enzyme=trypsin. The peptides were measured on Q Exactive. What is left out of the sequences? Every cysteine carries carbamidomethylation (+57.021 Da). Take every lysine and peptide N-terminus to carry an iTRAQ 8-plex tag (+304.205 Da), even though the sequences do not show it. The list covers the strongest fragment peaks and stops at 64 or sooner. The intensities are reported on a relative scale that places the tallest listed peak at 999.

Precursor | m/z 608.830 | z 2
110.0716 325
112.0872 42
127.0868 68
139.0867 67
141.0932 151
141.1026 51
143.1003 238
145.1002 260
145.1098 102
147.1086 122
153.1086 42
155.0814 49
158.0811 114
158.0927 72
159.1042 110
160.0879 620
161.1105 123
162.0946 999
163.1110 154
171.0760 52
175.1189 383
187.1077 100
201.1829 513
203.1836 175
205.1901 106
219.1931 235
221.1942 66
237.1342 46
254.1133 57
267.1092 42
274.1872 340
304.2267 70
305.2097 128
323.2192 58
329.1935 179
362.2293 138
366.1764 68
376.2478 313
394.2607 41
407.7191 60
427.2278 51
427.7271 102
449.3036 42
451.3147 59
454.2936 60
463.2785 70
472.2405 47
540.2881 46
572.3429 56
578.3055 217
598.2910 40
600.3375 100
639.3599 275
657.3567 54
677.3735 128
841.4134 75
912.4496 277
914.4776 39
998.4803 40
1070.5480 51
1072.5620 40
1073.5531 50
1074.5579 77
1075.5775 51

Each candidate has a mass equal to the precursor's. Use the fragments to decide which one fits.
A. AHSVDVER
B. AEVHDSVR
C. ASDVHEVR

C. Count the b and y ions that match: 5 for A, 5 for B and 11 for C.

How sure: 0.99
What each peak is: y1 175.12, y2 274.19, immonium H 110.07, b1 376.25, y5 639.36, b3 578.31, cleaved tag 305.21, b4 677.37, y7 841.41, y1-17 158.09, b2 463.28, internal VHE 366.18, b5^2 407.72, b6^2 472.24, y4 540.29, immonium R-17 112.09